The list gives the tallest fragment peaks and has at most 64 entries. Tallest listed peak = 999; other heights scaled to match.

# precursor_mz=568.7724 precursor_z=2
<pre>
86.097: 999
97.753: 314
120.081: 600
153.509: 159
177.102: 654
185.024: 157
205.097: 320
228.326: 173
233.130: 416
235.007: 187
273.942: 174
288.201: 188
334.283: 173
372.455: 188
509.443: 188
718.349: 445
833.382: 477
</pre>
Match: GFVDWEDIR
Match probability: 0.99
Precursor mass error: +0.4 ppm
Matched intensity: 63%
From protein: Uncharacterized protein (SAMN05444388_10166, A0A1M5FRF6)
Residues: 21-29
Precursor neutral mass: 1135.530 Da
Order not fixed by the main ion series: G1-F2, W5-D7, I8-R9
Labelled peaks:
  288.201 y2
  718.349 y5
  833.382 y6
  205.097 b2
  177.102 a2
  86.097 imm. L/I
  120.081 imm. F

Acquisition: The material is from Flavobacterium johnsoniae. Conditions of this sample: strain: CJ1827 (streptomycin-resistant derivative of ATCC 17061); material: cell lysate; medium: Casitone Yeast Extract (CYE); extract: anti-GFP co-immunoprecipitation after DSSO cross-linking. Proteins were subjected to digestion with trypsin. The spectra were recorded on Q Exactive Plus. The peak lists were processed by MaxQuant, which moves fragments of known charge to their 1+ m/z.